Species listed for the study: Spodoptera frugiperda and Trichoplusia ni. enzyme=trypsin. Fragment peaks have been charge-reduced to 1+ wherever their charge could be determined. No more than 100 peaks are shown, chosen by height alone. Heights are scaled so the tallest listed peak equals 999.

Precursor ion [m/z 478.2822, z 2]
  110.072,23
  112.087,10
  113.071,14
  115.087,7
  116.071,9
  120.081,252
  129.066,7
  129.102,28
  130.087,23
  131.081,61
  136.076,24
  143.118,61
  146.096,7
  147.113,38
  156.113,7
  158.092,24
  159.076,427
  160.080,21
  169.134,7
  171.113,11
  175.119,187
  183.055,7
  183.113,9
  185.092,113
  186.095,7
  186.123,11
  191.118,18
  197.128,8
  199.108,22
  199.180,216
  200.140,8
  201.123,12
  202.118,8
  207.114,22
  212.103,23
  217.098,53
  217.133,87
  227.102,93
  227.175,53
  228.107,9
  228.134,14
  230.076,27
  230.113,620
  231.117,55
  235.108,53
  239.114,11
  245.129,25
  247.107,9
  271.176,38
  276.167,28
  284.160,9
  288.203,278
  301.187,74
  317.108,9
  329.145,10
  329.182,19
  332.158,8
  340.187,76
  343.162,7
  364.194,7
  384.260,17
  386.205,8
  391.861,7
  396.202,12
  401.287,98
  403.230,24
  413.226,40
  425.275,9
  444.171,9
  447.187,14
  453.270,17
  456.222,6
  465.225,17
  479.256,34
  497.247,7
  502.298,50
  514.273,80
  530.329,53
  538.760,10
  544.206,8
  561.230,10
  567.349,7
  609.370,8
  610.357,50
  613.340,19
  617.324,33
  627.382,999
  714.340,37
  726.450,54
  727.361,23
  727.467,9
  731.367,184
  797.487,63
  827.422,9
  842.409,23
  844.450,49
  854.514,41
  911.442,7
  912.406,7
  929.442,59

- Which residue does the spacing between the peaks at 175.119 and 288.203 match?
  The gap comes to 113.084. The residue that fits is leucine or isoleucine (L/I), residue mass 113.084.

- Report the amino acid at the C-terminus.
  Arginine (R)

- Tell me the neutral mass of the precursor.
  Subtract 1.00728 from the m/z and multiply the result by 2: 954.550 Da.

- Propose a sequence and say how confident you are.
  {"TGAVPEILR": "secure, 99%"}

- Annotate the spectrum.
  627.382 y5, 230.113 b3, 159.076 b2, 288.203 y2, 199.180 int IL-CO, 175.119 y1, 401.287 y3, 227.102 int PE, 340.187 int PEI, 301.187 a4, 797.487 y7, 143.118 int AV-CO, 131.081 a2, 231.117 b3 13C, 726.450 y6, 227.175 int IL, 530.329 y4, 610.357 y5-NH3, 854.514 y8, 271.176 y2-NH3, 158.092 y1-NH3, 212.103 b3-H2O, 199.108 int PE-CO, 160.080 b2 13C, 329.182 b4, 384.260 y3-NH3, 453.270 int PEIL, 228.134 int GAV, 171.113 int AV, 112.087 immonium R-NH3, 228.107 int PE 13C, 609.370 y5-H2O, 202.118 a3, 197.128 int VP, 129.066 int GA, 169.134 int VP-CO

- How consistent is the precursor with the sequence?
  m/z (calc) = 478.2822; error = 0.0 ppm.

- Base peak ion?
  The signal at m/z 627.382 is annotated y5: the last 5 residues (PEILR), charge 1+.

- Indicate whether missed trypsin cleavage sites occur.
  It has none.